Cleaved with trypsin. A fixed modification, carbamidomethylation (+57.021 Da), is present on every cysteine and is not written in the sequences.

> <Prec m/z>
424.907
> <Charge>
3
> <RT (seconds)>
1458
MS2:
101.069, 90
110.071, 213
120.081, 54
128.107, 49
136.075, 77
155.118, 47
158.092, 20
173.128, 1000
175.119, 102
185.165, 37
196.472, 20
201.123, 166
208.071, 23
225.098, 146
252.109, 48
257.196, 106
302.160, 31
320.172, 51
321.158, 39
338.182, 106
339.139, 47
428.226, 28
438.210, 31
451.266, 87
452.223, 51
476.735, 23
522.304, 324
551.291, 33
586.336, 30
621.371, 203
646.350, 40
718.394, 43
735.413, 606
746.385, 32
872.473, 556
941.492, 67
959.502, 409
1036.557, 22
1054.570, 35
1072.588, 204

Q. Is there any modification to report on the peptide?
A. No reportable modification.

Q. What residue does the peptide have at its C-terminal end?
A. Residue: arginine (R).

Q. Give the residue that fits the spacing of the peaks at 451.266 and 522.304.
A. The gap amounts to 71.038; the matching residue is alanine (A) at residue mass 71.037.

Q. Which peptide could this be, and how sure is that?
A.
1. TVISHNVAIYR (confident)

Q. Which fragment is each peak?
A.
175.119  y1+
338.182  y2+
451.266  y3+
522.304  y4+
621.371  y5+
735.413  y6+
872.473  y7+
959.502  y8+
1072.588  y9+
586.336  y10++
201.123  b2+
158.092  y1-NH3+
320.172  y2-H2O+
321.158  y2-NH3+
718.394  y6-NH3+
428.226  y7-NH3++
941.492  y8-H2O+
1054.570  y9-H2O+
173.128  a2+
225.098  int(SH)
252.109  int(HN)
339.139  int(SHN)
438.210  int(SHNV)
452.223  int(ISHN)
110.071  imm(H)
136.075  imm(Y)

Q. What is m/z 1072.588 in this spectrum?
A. For m/z 1072.588, the assignment is y9+: the last 9 residues (ISHNVAIYR), charge 1+.

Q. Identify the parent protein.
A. NADH-cytochrome b5 reductase (SMACR_08879, A0A8S9A0G8), residues 72 to 82.

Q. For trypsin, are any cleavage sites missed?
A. Zero.

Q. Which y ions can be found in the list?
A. y1, y2, y3, y4, y5, y6, y7, y8, y9 and y10.